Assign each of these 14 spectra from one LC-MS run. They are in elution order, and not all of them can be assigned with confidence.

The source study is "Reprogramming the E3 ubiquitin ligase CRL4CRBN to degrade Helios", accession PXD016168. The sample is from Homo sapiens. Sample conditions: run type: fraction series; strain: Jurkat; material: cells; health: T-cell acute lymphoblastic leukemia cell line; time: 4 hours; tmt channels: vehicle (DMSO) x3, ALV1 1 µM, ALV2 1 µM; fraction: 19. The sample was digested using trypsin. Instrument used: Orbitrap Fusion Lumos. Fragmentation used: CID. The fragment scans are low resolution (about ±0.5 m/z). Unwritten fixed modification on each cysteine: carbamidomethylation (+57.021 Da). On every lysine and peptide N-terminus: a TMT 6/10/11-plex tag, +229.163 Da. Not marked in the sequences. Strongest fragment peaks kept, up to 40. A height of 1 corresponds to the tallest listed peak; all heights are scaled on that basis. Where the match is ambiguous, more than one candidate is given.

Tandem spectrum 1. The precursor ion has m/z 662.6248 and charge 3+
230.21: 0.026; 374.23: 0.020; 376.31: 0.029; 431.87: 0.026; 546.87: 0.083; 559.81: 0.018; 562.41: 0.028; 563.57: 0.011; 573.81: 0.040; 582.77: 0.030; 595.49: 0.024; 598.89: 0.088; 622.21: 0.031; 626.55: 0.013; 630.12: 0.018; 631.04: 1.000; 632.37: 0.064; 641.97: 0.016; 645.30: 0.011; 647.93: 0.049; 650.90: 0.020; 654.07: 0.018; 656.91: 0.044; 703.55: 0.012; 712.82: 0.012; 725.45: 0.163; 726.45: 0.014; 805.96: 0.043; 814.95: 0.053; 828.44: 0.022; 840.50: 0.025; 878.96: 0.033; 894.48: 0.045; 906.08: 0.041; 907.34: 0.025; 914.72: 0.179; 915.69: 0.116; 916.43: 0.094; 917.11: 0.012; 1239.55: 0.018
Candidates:
  TCNCETEDYGEK and a sodium ion in place of a proton (+21.982 Da), position not fixed by the fragments	about even, 40%
Ion assignments: 376.31 y1; 562.41 y3; 725.45 y4; 431.87 y5(2+); 546.87 y7(2+); 828.44 y11(2+); 894.48 b5; 631.04 b8(2+); 805.96 b11(2+); 622.21 b8-H2O(2+); 656.91 parent-H2O(3+); 563.57 y3+i; 726.45 y4+i

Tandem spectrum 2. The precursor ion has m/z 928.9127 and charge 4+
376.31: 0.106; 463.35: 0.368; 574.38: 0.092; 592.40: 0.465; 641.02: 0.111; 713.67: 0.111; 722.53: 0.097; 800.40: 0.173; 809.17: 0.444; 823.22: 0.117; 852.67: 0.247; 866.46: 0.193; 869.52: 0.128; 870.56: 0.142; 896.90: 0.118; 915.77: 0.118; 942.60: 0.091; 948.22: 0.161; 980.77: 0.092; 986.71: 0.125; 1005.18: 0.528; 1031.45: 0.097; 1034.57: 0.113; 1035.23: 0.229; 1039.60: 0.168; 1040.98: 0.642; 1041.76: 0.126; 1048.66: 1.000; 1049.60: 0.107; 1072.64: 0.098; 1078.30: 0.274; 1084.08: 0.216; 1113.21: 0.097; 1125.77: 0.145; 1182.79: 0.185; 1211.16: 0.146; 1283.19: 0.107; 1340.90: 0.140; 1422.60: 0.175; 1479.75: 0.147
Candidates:
  GYNHGQGSYSYSNSYNSPGGGGGSDYNYESK as its M+1 isotope	more likely than not, 70%
  GYN[Deamidated]HGQGSYSYSNSYNSPGGGGGSDYNYESK	less likely, 10%
Ion assignments under the best match: 376.31 y1; 463.35 y2; 592.40 y3; 869.52 y5; 809.17 y14(2+); 852.67 y15(2+); 1034.57 y18(2+); 641.02 b10(2+); 722.53 b11(2+); 823.22 b13(2+); 866.46 b14(2+); 948.22 b15(2+); 1005.18 b16(2+); 1048.66 b17(2+); 1125.77 b19(2+); 1182.79 b21(2+); 1211.16 b22(2+); 1283.19 b24(2+); 1340.90 b25(2+); 1039.60 b17-H2O(2+); 574.38 y3-H2O or y7(2+)

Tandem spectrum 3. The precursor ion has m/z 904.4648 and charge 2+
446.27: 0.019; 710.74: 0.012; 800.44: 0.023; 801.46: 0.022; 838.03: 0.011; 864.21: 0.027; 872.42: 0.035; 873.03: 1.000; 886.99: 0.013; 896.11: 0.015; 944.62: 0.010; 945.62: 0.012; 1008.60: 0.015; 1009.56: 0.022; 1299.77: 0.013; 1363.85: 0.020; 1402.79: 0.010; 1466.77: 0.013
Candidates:
  LQGGM[Oxidation]LYPQESPSR	about even, 60%
Ion assignments: 446.27 y4; 800.44 y7; 1008.60 b7

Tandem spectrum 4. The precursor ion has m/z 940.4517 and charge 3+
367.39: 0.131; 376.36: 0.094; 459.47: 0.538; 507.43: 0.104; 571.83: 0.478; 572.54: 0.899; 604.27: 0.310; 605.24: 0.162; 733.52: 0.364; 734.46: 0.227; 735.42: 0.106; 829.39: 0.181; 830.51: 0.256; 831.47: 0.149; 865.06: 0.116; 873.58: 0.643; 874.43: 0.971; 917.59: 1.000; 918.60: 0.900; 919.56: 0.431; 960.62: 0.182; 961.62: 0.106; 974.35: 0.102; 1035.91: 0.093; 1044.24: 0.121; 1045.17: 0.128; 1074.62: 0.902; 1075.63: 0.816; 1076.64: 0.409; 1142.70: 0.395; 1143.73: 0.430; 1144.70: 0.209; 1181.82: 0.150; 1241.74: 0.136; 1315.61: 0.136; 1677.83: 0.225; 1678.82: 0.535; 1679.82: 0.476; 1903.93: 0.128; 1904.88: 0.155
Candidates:
  TQPSMVSNPGSCSDPQPSPEMK	almost certain, 99%
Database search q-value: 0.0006
Ion assignments: 376.36 y1; 507.43 y2; 733.52 y4; 367.39 y4(2+); 917.59 y6; 1142.70 y8; 571.83 y8(2+); 974.35 y16(2+); 960.62 b7; 1074.62 b8; 1315.61 b11; 1677.83 b14; 1044.24 b18(2+); 830.51 b14-H2O(2+); 1143.73 a9; 459.47 b2 or y6(2+); 873.58 b6 or y14(2+); 961.62 b7+i

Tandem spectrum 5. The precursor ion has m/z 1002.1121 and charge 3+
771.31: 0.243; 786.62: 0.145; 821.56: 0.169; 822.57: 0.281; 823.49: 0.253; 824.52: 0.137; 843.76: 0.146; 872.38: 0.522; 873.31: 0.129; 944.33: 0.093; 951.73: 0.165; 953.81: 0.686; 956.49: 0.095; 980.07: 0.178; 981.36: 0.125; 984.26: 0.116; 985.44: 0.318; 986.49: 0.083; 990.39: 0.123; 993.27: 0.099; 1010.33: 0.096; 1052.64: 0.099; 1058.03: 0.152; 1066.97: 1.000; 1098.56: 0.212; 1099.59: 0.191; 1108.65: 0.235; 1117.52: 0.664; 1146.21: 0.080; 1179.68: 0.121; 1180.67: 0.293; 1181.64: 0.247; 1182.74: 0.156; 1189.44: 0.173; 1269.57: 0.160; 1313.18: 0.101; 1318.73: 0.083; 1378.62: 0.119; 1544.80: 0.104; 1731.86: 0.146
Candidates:
  NPHTATTTN[Deamidated]GTSGTNGYLLTGSCSMDD as its M+1 isotope	about even, 40%
  NPHTATTTNGTSGTN[Deamidated]GYLLTGSCSMDD as its M+1 isotope	less likely, 25%
Ion assignments under the best match: 771.31 y7; 872.38 y8; 985.44 y9; 1098.56 y10; 1318.73 y12; 786.62 b14(2+); 843.76 b15(2+); 953.81 b17(2+); 1010.33 b18(2+); 1066.97 b19(2+); 1117.52 b20(2+); 1189.44 b22(2+); 1269.57 b23(2+); 1378.62 b25(2+); 873.31 y8+i; 986.49 y9+i

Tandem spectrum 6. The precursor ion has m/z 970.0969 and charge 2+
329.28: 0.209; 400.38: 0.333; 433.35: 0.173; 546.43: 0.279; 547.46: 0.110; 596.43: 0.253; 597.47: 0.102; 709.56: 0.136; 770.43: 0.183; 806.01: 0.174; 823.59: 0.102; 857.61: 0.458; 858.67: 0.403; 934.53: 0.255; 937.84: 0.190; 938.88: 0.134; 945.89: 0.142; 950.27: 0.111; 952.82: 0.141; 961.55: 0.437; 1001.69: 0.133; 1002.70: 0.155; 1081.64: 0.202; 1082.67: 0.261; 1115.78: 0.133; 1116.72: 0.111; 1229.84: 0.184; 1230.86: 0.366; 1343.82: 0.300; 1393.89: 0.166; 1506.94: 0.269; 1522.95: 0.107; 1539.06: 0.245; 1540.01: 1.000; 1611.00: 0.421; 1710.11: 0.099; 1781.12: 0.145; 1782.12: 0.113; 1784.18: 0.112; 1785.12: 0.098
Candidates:
  VAPVINN[Deamidated]GSPTILGK	highly likely, 90%
Ion assignments: 433.35 y2; 546.43 y3; 857.61 y6; 1001.69 y8; 1116.72 y9; 1230.86 y10; 1343.82 y11; 1540.01 y13; 770.43 y13(2+); 1611.00 y14; 806.01 y14(2+); 329.28 b1; 400.38 b2; 596.43 b4; 709.56 b5; 823.59 b6; 1082.67 b9; 1393.89 b12; 1506.94 b13; 1522.95 y13-NH3; 961.55 parent-H2O(2+); 547.46 y3+i; 597.47 b4+i

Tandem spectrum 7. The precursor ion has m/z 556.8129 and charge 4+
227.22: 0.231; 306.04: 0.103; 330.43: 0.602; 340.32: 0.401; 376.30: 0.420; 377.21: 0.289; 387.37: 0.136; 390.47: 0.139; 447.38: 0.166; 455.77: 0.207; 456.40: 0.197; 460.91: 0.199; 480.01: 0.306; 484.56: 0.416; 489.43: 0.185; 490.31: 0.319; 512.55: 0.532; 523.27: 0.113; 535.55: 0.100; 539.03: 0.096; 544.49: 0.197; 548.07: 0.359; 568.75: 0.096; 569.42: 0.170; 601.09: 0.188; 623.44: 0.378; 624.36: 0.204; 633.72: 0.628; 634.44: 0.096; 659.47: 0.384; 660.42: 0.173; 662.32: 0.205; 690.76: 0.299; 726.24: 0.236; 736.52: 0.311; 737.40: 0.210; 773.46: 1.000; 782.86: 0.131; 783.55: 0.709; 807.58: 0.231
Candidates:
  HEIAVMLLEGGANPDAK as its M+1 isotope	almost certain, 99%
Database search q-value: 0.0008
Ion assignments: 376.30 y1; 447.38 y2; 659.47 y4; 330.43 y4(2+); 773.46 y5; 387.37 y5(2+); 480.01 y8(2+); 544.49 y9(2+); 601.09 y10(2+); 390.47 b5(2+); 455.77 b6(2+); 512.55 b7(2+); 568.75 b8(2+); 633.72 b9(2+); 690.76 b11(2+); 726.24 b12(2+); 782.86 b13(2+); 662.32 b4-H2O or b10(2+); 660.42 y4+i

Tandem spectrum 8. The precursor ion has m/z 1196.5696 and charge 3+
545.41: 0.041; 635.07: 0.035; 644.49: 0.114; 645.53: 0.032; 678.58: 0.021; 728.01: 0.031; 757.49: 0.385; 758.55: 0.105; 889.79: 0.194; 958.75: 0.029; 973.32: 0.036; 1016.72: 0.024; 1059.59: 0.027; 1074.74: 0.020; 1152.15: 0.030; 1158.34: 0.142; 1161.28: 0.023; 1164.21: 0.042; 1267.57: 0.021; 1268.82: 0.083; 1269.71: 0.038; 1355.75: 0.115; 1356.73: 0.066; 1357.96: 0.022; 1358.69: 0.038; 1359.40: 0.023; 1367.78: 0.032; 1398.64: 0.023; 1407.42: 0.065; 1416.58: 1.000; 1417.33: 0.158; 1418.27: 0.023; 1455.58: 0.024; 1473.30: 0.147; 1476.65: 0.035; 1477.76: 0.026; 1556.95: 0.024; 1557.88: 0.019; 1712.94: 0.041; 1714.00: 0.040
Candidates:
  DSLVLPPTQSSSDSS[Phospho]PPEVSGPSSSQMSMK	more likely than not, 70%
  DSLVLPPTQSSSDS[Phospho]SPPEVSGPSSSQMSMK	less likely, 10%
Too few site-determining ions to place the modification firmly.
Ion assignments under the best match: 635.07 y10(2+); 1355.75 y11; 678.58 y11(2+); 728.01 y12(2+); 889.79 y15(2+); 973.32 y16(2+); 1016.72 y17(2+); 1161.28 y20(2+); 1416.58 y25(2+); 545.41 b3; 644.49 b4; 757.49 b5; 1556.95 b13; 1358.69 y24-H2O(2+); 1712.94 b15-H3PO4; 1268.82 y22(2+) or y10; 645.53 b4+i; 758.55 b5+i; 1356.73 y11+i; 1557.88 b13+i; 1714.00 b15-H3PO4+i

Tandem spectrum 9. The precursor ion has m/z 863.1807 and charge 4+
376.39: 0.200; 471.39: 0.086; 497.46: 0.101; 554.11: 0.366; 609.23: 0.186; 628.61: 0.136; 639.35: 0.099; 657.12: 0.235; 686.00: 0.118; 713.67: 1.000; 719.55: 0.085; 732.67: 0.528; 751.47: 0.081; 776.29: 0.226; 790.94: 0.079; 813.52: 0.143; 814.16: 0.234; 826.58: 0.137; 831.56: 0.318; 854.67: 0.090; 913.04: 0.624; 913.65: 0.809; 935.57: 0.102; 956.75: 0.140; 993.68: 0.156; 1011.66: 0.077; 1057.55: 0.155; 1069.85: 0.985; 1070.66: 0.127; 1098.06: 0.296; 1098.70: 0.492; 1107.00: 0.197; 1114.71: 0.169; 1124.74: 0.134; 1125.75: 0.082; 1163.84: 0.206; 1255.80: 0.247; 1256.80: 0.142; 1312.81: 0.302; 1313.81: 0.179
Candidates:
  QLPALDGSLMGPESPPAQEEEAPVS[Phospho]PHK	more likely than not, 80%
Ion assignments: 376.39 y1; 913.04 y14(2+); 609.23 y14(3+); 956.75 y15(2+); 1069.85 y17(2+); 713.67 y17(3+); 1098.06 y18(2+); 732.67 y18(3+); 1163.84 y19(2+); 776.29 y19(3+); 471.39 b2; 639.35 b4; 1011.66 b8; 1124.74 b9; 1255.80 b10; 628.61 b10(2+); 1312.81 b11; 657.12 b11(2+); 813.52 b14(2+); 1114.71 y19-H3PO4(2+); 993.68 b8-H2O; 1125.75 b9+i; 1256.80 b10+i; 1313.81 b11+i

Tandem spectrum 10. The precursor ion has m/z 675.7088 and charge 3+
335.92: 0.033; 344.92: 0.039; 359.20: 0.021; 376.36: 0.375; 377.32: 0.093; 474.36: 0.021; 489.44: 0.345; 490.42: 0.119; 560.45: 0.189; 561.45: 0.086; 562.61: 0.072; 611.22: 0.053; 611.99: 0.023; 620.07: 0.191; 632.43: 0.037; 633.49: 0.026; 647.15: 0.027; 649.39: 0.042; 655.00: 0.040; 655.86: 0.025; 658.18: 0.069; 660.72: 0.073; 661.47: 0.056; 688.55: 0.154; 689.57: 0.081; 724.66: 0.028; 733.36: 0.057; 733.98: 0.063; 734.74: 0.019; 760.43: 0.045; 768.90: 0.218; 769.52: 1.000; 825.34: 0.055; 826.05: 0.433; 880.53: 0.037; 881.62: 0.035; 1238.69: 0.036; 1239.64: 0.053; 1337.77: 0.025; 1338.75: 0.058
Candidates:
  LMSATFNEDVQALK	almost certain, 99%
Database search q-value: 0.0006 | Termini: one end was not made by the enzyme
Ion assignments: 376.36 y1; 489.44 y2; 560.45 y3; 688.55 y4; 344.92 y4(2+); 647.15 y9(2+); 474.36 b2; 632.43 b4; 880.53 b6; 1238.69 b9; 620.07 b9(2+); 1337.77 b10; 768.90 b12(2+); 377.32 y1+i; 490.42 y2+i; 689.57 y4+i

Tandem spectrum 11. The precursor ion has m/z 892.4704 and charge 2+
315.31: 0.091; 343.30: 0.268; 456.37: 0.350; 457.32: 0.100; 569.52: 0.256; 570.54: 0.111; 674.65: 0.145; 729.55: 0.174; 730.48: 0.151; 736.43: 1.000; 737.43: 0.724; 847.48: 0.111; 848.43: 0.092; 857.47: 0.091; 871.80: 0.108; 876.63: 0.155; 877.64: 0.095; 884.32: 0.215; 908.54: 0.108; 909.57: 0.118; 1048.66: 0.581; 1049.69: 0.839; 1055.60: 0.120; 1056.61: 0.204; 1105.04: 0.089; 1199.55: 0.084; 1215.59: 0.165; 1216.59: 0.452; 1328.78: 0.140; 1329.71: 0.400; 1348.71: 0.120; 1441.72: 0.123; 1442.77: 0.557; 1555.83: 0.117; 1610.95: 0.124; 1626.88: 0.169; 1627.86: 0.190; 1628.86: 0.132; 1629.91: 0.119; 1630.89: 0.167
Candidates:
  LLLCFGDGNQYVR	almost certain, 99%
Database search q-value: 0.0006 | Termini: one end was not made by the enzyme
Ion assignments: 736.43 y6; 908.54 y8; 1055.60 y9; 1215.59 y10; 1328.78 y11; 1441.72 y12; 343.30 b1; 456.37 b2; 569.52 b3; 729.55 b4; 876.63 b5; 1048.66 b7; 1329.71 b10-H2O; 315.31 a1; 884.32 parent-NH3(2+); 457.32 b2+i; 570.54 b3+i; 877.64 b5+i

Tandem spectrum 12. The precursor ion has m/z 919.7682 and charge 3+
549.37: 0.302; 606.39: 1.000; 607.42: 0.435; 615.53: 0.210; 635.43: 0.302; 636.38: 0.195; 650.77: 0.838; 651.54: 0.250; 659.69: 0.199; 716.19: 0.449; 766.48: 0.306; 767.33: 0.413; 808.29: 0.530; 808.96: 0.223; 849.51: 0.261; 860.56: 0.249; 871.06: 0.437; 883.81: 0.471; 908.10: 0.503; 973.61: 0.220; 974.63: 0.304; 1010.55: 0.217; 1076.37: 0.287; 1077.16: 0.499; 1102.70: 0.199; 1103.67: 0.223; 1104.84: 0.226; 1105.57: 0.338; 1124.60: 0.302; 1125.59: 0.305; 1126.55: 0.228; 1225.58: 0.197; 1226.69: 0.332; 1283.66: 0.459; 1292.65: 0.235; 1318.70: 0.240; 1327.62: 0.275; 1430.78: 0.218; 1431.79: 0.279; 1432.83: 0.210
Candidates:
  EEFPQIEGSALTTDCGWGCTLR as its M+1 isotope	highly likely, 90%
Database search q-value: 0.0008
Ion assignments: 549.37 y4; 606.39 y5; 849.51 y7; 1124.60 y9; 1225.58 y10; 635.43 b3; 860.56 b5; 973.61 b6; 1102.70 b7; 1430.78 b11; 716.19 b11(2+); 766.48 b12(2+); 1076.37 b17(2+); 1104.84 b18(2+); 808.29 b13-H2O(2+)

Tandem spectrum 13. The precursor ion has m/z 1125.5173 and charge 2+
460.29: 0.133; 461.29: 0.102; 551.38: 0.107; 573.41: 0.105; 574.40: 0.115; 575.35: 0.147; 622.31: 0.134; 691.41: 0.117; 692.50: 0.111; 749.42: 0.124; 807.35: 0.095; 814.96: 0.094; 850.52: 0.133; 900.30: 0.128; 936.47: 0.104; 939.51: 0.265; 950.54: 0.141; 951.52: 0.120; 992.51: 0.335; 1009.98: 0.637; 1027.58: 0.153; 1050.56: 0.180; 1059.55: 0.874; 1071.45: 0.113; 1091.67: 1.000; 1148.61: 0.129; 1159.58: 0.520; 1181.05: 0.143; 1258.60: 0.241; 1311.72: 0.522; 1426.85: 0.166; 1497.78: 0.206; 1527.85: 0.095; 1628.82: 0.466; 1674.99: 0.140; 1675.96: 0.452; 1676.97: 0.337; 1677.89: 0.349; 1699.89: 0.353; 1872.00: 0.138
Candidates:
  IMQSSSEVGYDAMAGDFVN	almost certain, 99%
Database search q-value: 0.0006 | Termini: one end was not made by the enzyme
Ion assignments: 551.38 y5; 622.31 y6; 939.51 y9; 1159.58 y11; 1258.60 y12; 992.51 b7; 1091.67 b8; 1148.61 b9; 1311.72 b10; 1426.85 b11; 1497.78 b12; 1628.82 b13; 1699.89 b14; 1872.00 b16; 807.35 y8-NH3; 574.40 a3

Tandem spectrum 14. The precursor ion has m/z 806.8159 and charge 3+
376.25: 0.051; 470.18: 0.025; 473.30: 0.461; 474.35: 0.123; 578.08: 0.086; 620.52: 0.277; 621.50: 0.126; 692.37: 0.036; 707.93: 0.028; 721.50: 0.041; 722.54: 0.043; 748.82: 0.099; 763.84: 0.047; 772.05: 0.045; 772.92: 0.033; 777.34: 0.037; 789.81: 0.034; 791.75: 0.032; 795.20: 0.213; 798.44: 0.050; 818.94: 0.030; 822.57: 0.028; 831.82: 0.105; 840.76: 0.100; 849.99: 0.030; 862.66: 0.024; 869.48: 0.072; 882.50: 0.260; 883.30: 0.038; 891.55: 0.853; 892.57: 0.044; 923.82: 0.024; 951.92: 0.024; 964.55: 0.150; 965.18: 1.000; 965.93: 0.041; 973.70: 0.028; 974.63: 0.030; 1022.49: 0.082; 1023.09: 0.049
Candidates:
  PLPVEYLIIDITTTFPK	highly likely, 90%
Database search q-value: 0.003
Ion assignments: 376.25 y1; 473.30 y2; 620.52 y3; 721.50 y4; 822.57 y5; 578.08 b8(2+); 748.82 b11(2+); 973.70 b15(2+); 1022.49 b16(2+); 840.76 b13-H2O(2+); 964.55 b15-H2O(2+); 474.35 y2+i; 621.50 y3+i